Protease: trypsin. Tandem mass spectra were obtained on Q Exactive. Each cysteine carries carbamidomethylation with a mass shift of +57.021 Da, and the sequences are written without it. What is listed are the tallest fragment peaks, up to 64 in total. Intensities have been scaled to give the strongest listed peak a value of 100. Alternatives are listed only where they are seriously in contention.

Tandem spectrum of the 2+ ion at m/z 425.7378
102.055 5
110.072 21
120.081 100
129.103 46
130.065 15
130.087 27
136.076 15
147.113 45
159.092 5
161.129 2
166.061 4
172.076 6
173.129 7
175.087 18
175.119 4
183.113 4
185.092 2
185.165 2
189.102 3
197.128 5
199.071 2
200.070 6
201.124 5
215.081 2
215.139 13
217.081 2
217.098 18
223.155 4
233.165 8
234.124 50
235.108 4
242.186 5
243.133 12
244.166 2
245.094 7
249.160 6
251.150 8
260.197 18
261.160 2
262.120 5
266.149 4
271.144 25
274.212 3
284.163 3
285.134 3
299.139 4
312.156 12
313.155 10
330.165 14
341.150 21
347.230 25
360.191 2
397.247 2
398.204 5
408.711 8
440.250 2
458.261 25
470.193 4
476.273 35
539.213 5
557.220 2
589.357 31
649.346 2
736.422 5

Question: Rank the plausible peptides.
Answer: NFLESLK
Assignment confidence: 0.99
Next best: n/a

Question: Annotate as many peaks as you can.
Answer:
120.081 Imm-F
234.124 a2
129.103 y1-H2O
147.113 y1
476.273 y4
589.357 y5
130.087 y1-NH3
347.230 y3
458.261 y4-H2O
260.197 y2
330.165 int(LES)
215.139 int(LE-CO)
312.156 int(LES-H2O)
243.133 int(LE)
233.165 int(FL-CO)
173.129 int(SL-CO)
245.094 b2-NH3
102.055 Imm-E
242.186 y2-H2O
736.422 y6
201.124 int(SL)
262.120 b2
183.113 int(SL-H2O)
199.071 int(ES-H2O)
217.081 int(ES)
261.160 int(FL)